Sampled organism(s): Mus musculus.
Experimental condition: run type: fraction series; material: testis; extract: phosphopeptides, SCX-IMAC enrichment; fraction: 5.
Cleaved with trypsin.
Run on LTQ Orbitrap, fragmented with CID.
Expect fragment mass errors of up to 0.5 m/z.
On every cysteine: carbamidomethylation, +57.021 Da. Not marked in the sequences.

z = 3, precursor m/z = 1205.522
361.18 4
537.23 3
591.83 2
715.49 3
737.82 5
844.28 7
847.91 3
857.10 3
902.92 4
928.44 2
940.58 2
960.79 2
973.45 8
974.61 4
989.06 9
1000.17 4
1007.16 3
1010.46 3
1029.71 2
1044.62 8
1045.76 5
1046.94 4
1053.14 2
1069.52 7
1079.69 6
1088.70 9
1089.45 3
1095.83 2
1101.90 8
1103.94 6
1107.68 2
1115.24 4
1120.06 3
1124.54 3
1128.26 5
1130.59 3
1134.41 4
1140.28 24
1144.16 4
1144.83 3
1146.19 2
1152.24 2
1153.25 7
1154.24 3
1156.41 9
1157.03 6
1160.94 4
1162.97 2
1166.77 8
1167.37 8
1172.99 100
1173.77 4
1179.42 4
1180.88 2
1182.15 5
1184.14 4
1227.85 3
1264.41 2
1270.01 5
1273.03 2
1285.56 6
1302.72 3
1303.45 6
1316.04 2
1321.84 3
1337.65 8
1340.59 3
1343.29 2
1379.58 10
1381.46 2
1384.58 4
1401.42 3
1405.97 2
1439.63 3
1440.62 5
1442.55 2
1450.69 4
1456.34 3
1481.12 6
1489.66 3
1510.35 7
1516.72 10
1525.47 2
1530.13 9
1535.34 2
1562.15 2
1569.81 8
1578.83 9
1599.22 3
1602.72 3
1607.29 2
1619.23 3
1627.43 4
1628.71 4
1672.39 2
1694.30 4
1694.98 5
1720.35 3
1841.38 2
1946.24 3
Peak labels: y3 at 361.18, y6 at 715.49, y7 at 844.28, y8 at 973.45, y12 at 1379.58, y17(2+) at 989.06, y19(2+) at 1088.70, y26(2+) at 1481.12, y27(2+) at 1516.72, b10 at 1010.46, b13 at 1340.59, b14 at 1439.63, b27(2+) at 1450.69, b19-H3PO4(2+) at 940.58, b30-H3PO4(2+) at 1578.83, b31-H3PO4(2+) at 1607.29, y9 or y28(3+) at 1044.62, parent-H3PO4(3+) at 1172.99, y8+i at 974.61
Sequences that fit:
#1 VDGPDVALKDSDQVAQS[Phospho]DGEES[Phospho]PAAEEQLLGER (prob. 0.95)
PTMs: phosphorylation on S17 and phosphorylation on S22; Elemental formula: C142H230N40O66P2; Calculated mass: 3613.5346 Da; Cleavages seen: 11 of 32; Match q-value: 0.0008; From protein: Protein transport protein Sec31A (Sec31a, Q3UPL0); Observed mass: 3613.544 Da; Residues whose order the peaks leave open: V1-V6, L8-D10, S11-Q13, A15-Q16, S17-E21, S22-A25, Q28-L30, G31-R33